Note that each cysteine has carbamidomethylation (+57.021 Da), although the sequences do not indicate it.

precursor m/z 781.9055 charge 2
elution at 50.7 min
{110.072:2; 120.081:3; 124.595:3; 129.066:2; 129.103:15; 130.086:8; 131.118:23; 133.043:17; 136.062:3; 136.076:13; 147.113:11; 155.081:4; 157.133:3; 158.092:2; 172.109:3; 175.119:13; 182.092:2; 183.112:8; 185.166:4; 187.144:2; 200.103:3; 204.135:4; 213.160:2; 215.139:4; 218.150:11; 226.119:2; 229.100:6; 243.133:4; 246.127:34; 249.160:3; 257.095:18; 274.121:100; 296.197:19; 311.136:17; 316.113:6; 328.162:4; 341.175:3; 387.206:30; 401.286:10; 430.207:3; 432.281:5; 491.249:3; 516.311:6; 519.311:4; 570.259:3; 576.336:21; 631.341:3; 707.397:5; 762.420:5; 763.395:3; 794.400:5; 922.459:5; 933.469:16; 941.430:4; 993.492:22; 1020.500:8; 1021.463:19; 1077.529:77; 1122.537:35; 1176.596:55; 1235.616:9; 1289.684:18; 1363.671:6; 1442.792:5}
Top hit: ICIVGSGNWGSTIAK
Estimated probability: 0.99
Mods: only the fixed ones; Calculated mass: 1561.7923 Da; Intensity explained: 59%; Bonds covered: 11 of 14; Observed mass: 1561.796 Da; Order not shown by the fragments: I1-C2, G7-N8, T12-I13
Fragment matches: 274.121 (b2); 1077.529 (y11); 1176.596 (y12); 246.127 (a2); 387.206 (b3); 576.336 (y6); 1289.684 (y13); 133.043 (imm(C(cam))); 933.469 (y9); 129.103 (y1-18); 218.150 (y2); 147.113 (y1); 1020.500 (y10); 130.086 (y1-17); 432.281 (y4); 762.420 (y7); 215.139 (int TI); 185.166 (int IV-28); 519.311 (y5); 430.207 (int CIVG); 213.160 (int IV); 187.144 (int TI-28)

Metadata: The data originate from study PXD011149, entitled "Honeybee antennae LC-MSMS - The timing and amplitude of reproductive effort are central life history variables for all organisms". Taxon: Apis mellifera. Peptides were generated by digestion with trypsin. Instrument used: Q Exactive.